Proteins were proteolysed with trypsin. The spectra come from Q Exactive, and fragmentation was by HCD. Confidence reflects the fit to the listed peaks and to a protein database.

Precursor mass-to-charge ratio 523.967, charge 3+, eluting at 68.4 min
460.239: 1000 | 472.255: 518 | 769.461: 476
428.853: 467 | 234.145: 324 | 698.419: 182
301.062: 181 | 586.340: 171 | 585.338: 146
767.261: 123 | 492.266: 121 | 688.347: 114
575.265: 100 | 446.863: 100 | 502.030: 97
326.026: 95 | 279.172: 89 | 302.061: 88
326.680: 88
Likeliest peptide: SLRDIIALLDPESK
Confidence: 99%
PTMs: none
Calculated monoisotopic mass: 1568.8774 Da
Share of listed intensity explained: 64%
Bonds covered: 8 of 13
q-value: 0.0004
Measured neutral mass: 1568.879 Da
Interpreted peaks: y2 = 234.145; y4 = 460.239; y5 = 575.265; y6 = 688.347; b4 = 472.255; b5 = 585.338; b6 = 698.419; b7 = 769.461